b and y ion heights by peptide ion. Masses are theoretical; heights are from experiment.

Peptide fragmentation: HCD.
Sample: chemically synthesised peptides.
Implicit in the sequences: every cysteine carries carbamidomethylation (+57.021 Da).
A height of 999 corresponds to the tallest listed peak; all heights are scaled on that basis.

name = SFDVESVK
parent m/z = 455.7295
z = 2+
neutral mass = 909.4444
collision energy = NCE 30
* 147.113 -> 150 "y1"
* 235.108 -> 170 "b2"
* 246.181 -> 50 "y2"
* 333.213 -> 120 "y3"
* 350.135 -> 80 "b3"
* 412.213 -> 20 "y7(2+)"
* 462.256 -> 130 "y4"
* 561.324 -> 190 "y5"
* 676.351 -> 999 "y6"
* 823.420 -> 60 "y7"

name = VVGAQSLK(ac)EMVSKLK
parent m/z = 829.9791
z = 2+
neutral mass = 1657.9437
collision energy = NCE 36
* 147.113 -> 360 "y1"
* 199.144 -> 549 "b2"
* 256.166 -> 999 "b3"
* 260.197 -> 400 "y2"
* 327.203 -> 140 "b4"
* 388.292 -> 120 "y3"
* 413.245 -> 90 "b8(2+)"
* 475.324 -> 779 "y4"
* 542.293 -> 70 "b6"
* 559.336 -> 90 "y9(2+)"
* 574.392 -> 280 "y5"
* 702.400 -> 80 "y12(2+)"
* 705.433 -> 380 "y6"
* 730.911 -> 270 "y13(2+)"
* 834.475 -> 619 "y7"
* 1004.581 -> 819 "y8"
* 1117.665 -> 460 "y9"
* 1204.697 -> 939 "y10"
* 1332.755 -> 310 "y11"
* 1460.814 -> 390 "y13"

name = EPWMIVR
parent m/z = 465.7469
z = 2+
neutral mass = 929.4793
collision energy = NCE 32
* 175.119 -> 350 "y1"
* 274.187 -> 529 "y2"
* 352.699 -> 30 "y5(2+)"
* 387.271 -> 779 "y3"
* 401.226 -> 90 "y6(2+)"
* 518.312 -> 999 "y4"
* 704.391 -> 909 "y5"

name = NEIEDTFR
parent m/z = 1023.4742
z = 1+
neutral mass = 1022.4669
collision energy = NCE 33
* 175.119 -> 400 "y1"
* 244.093 -> 340 "b2"
* 322.187 -> 130 "y2"
* 357.177 -> 200 "b3"
* 423.235 -> 999 "y3"
* 486.219 -> 60 "b4"
* 538.262 -> 310 "y4"
* 667.305 -> 60 "y5"
* 702.294 -> 80 "b6"
* 780.389 -> 410 "y6"

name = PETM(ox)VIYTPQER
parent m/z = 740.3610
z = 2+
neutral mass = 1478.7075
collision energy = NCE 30
* 175.119 -> 150 "y1"
* 227.103 -> 280 "b2"
* 328.150 -> 270 "b3"
* 475.186 -> 300 "b4"
* 529.273 -> 410 "y4"
* 574.254 -> 310 "b5"
* 630.321 -> 350 "y5"
* 687.338 -> 120 "b6"
* 793.384 -> 979 "y6"
* 850.401 -> 30 "b7"
* 906.468 -> 999 "y7"
* 1005.536 -> 549 "y8"
* 1152.572 -> 110 "y9"
* 1253.620 -> 150 "y10"
* 1382.662 -> 40 "y11"

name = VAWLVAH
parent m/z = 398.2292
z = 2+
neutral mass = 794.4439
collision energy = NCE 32
* 156.077 -> 999 "y1"
* 171.113 -> 260 "b2"
* 227.114 -> 849 "y2"
* 313.176 -> 20 "y5(2+)"
* 326.182 -> 370 "y3"
* 357.192 -> 50 "b3"
* 439.266 -> 420 "y4"
* 470.276 -> 90 "b4"
* 625.346 -> 190 "y5"
* 696.383 -> 130 "y6"

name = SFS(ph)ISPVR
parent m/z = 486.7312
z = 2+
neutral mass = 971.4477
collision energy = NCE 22
* 175.119 -> 210 "y1"
* 235.108 -> 559 "b2"
* 369.681 -> 30 "y6(2+)"
* 371.240 -> 310 "y3"
* 402.106 -> 150 "b3"
* 443.215 -> 130 "y7(2+)"
* 458.272 -> 909 "y4"
* 571.356 -> 260 "y5"
* 602.222 -> 30 "b5"
* 738.355 -> 999 "y6"

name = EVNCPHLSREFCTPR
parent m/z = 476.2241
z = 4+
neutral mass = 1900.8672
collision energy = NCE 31
* 229.118 -> 20 "b2"
* 272.172 -> 60 "y2"
* 373.219 -> 30 "y3"
* 434.884 -> 460 "y10(3+)"
* 467.235 -> 470 "y11(3+)"
* 483.235 -> 30 "y7(2+)"
* 520.578 -> 220 "y12(3+)"
* 526.751 -> 250 "y8(2+)"
* 533.250 -> 50 "y4"
* 558.593 -> 230 "y13(3+)"
* 583.293 -> 549 "y9(2+)"
* 591.615 -> 20 "y14(3+)"
* 651.822 -> 380 "y10(2+)"
* 680.318 -> 30 "y5"
* 700.349 -> 999 "y11(2+)"
* 780.364 -> 30 "y12(2+)"
* 809.361 -> 20 "y6"
* 837.385 -> 20 "y13(2+)"

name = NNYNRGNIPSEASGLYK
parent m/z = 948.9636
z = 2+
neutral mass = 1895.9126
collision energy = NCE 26
* 147.113 -> 74 "y1"
* 229.093 -> 37 "b2"
* 310.176 -> 333 "y2"
* 392.156 -> 55 "b3"
* 480.282 -> 111 "y4"
* 567.314 -> 204 "y5"
* 638.351 -> 148 "y6"
* 662.300 -> 111 "b5"
* 665.810 -> 92 "b12(2+)"
* 737.837 -> 185 "b14(2+)"
* 794.379 -> 92 "b15(2+)"
* 833.365 -> 92 "b7"
* 834.921 -> 92 "y15(2+)"
* 854.425 -> 55 "y8"
* 875.911 -> 92 "b16(2+)"
* 891.942 -> 92 "y16(2+)"
* 946.449 -> 999 "b8"
* 951.478 -> 666 "y9"
* 1259.576 -> 240 "b11"
* 1330.613 -> 222 "b12"
* 1417.646 -> 148 "b13"
* 1474.667 -> 148 "b14"
* 1587.751 -> 333 "b15"
* 1750.814 -> 111 "b16"

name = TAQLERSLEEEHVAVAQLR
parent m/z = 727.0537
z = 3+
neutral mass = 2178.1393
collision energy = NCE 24
* 173.092 -> 30 "b2"
* 175.119 -> 80 "y1"
* 288.203 -> 30 "y2"
* 447.269 -> 210 "y8(2+)"
* 487.299 -> 120 "y4"
* 511.791 -> 190 "y9(2+)"
* 576.312 -> 120 "y10(2+)"
* 579.293 -> 30 "b10(2+)"
* 586.367 -> 170 "y5"
* 643.815 -> 70 "b11(2+)"
* 657.404 -> 799 "y6"
* 712.344 -> 999 "b12(2+)"
* 756.473 -> 330 "y7"
* 761.878 -> 949 "b13(2+)"
* 797.397 -> 300 "b14(2+)"
* 818.942 -> 40 "y14(2+)"
* 846.931 -> 100 "b15(2+)"
* 882.450 -> 40 "b16(2+)"
* 883.463 -> 30 "y15(2+)"
* 893.532 -> 40 "y8"
* 946.479 -> 70 "b17(2+)"
* 1003.021 -> 40 "b18(2+)"
* 1028.537 -> 40 "b9"
* 1157.580 -> 90 "b10"
* 1286.622 -> 170 "b11"

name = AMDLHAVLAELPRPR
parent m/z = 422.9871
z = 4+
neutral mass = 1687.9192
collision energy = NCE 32
* 175.119 -> 30 "y1"
* 203.085 -> 30 "b2"
* 263.166 -> 40 "y4(2+)"
* 272.172 -> 40 "y2"
* 319.708 -> 260 "y5(2+)"
* 384.230 -> 30 "y6(2+)"
* 419.748 -> 110 "y7(2+)"
* 420.251 -> 689 "y11(3+)"
* 457.945 -> 80 "y12(3+)"
* 476.290 -> 330 "y8(2+)"
* 496.288 -> 130 "y13(3+)"
* 525.326 -> 110 "y4"
* 525.825 -> 440 "y9(2+)"
* 539.968 -> 90 "y14(3+)"
* 561.343 -> 999 "y10(2+)"
* 568.255 -> 30 "b5"
* 629.873 -> 250 "y11(2+)"
* 638.410 -> 40 "y5"
* 686.415 -> 30 "y12(2+)"
* 743.928 -> 40 "y13(2+)"
* 767.452 -> 30 "y6"
* 838.489 -> 50 "y7"
* 951.573 -> 40 "y8"
* 1050.642 -> 20 "y9"

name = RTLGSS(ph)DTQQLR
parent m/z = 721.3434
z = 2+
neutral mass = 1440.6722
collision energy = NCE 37
* 175.119 -> 589 "y1"
* 258.156 -> 80 "b2"
* 288.203 -> 90 "y2"
* 371.240 -> 70 "b3"
* 416.262 -> 60 "y3"
* 428.262 -> 110 "b4"
* 515.294 -> 60 "b5"
* 544.320 -> 100 "y4"
* 645.368 -> 999 "y5"
* 760.395 -> 170 "y6"
* 797.319 -> 40 "b7"